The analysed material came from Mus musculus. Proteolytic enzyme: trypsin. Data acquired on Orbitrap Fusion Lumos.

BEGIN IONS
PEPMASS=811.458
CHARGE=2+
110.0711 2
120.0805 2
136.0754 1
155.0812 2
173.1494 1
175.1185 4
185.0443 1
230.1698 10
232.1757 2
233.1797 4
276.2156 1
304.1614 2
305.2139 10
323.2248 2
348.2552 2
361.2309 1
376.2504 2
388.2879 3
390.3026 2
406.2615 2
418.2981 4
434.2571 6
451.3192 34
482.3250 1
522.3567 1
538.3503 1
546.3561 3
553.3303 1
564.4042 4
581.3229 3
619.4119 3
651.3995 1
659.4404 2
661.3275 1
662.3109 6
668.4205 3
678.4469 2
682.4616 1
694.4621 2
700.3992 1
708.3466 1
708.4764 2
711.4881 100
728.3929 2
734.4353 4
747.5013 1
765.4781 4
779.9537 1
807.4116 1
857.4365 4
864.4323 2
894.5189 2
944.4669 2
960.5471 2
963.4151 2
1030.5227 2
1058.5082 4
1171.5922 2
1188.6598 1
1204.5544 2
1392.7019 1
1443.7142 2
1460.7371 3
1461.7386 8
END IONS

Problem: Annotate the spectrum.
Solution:
m/z 451.32: y1
m/z 564.40: y2
m/z 678.45: y3
m/z 765.48: y4
m/z 894.52: y5
m/z 1188.66: y7
m/z 434.26: b1
m/z 581.32: b2
m/z 728.39: b3
m/z 857.44: b4
m/z 944.47: b5
m/z 1058.51: b6
m/z 1171.59: b7
m/z 406.26: a1
m/z 553.33: a2
m/z 700.40: a3
m/z 120.08: imm F
m/z 305.21: intact tag

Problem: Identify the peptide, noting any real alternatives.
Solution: [TMTpro]-EFFESNIK[TMTpro] 0.99

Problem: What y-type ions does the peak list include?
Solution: y1, y2, y3, y4, y5 and y7.

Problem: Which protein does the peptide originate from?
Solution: Tetraspanin-14 (Tspan14, Q8QZY6), residues 125 to 132.

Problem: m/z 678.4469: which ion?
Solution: The annotation at m/z 678.4469 is y3, which stands for the last 3 residues (NIK), charge 1+.